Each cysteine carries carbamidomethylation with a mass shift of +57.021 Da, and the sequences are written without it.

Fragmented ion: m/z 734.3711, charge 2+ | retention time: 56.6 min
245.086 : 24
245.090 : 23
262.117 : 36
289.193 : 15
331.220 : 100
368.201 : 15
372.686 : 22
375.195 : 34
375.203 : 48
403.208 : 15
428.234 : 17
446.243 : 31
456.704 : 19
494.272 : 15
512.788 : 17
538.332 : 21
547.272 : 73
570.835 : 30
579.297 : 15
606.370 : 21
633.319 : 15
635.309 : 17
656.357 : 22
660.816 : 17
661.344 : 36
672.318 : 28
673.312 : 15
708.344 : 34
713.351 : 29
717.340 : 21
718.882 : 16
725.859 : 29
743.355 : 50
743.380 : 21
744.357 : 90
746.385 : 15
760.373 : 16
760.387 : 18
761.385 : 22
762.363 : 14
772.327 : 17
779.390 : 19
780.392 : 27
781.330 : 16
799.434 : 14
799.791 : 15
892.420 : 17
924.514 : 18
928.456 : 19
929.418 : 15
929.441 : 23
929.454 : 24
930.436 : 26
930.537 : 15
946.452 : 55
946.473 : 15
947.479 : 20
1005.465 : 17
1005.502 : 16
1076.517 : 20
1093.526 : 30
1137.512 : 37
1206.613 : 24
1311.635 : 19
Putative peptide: FNLFWAGWDRR
Confidence: 99%
Modified residues: none; Calculated mass: 1466.7208 Da; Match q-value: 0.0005; Protein: Protease 1 (P15636); Organism: Achromobacter lyticus; Termini: one end was not made by the enzyme; Order taken from the database: F1-N2, G7-W8
Peak annotations: y_2 at 331.220, y_8++ at 547.272, y_6-NH3 at 743.355, b_3 at 375.203, b_9 at 1137.512, b_2 at 262.117, b_5 at 708.344, y_3 at 446.243, y_8 at 1093.526, precursor-NH3++ at 725.859, y_5-NH3 at 672.318, y_7-NH3 M+1 at 930.436, y_9 at 1206.613, b_2-NH3 at 245.090, y_7-NH3 at 929.441, b_6-H2O at 761.385, y_8-NH3 at 1076.517, y_7-H2O at 928.456, b_6 at 779.390, y_6 at 760.387, y_3-H2O at 428.234, b_8-NH3 at 1005.465, y_7 at 946.473, b_6-NH3 at 762.363

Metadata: The sample under study is from Candidatus Lokiarchaeum ossiferum. Experimental condition: material: formaldehyde-crosslinked cell lysate; treatment: anti-Lokiactin antibody pull-down; extract: immunoprecipitation, on-bead digest. Digestion: trypsin. For these measurements the instrument was timsTOF HT.